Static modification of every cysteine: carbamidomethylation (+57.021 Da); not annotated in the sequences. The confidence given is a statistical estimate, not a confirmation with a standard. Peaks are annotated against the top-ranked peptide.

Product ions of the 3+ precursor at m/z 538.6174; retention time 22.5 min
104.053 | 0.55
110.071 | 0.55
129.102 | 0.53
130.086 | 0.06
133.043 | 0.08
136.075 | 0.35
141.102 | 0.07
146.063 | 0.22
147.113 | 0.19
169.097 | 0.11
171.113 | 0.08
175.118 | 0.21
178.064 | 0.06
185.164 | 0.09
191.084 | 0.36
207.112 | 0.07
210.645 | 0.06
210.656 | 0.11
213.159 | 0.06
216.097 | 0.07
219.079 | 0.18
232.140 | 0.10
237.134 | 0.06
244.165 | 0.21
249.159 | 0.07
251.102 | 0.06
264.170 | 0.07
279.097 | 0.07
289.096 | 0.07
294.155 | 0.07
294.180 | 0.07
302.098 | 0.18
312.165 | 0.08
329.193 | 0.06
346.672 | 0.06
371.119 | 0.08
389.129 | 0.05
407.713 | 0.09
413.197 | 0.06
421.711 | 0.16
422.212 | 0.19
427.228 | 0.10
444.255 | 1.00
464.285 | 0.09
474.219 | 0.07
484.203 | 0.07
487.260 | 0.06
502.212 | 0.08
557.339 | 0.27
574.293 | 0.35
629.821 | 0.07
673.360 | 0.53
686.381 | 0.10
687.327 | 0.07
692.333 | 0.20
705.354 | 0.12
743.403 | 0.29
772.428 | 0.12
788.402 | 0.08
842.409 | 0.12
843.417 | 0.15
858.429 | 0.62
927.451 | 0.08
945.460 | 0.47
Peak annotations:
110.071: imm H
136.075: imm Y
175.118: y1
207.112: y4-NH3²⁺
232.140: y2
312.165: y3-NH3
329.193: y3
413.197: b7-NH3²⁺
421.711: b7²⁺
422.212: int. GQHV
487.260: y5
574.293: y6
673.360: y7
705.354: b6
772.428: y8
842.409: b7
Top hit: KLDYGQHVVSGTPGR
Match confidence: firm, 99%
Other possibilities: none
Calculated mass: 1612.8322 Da; Mass error: -1.1 ppm; Explained intensity: 28%; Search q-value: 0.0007; Measured neutral mass: 1612.830 Da

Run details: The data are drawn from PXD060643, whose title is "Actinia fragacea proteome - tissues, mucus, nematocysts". Sample source (organism): Actinia fragacea. The peptides come from proteins digested with trypsin. Acquisition instrument: Q Exactive HF.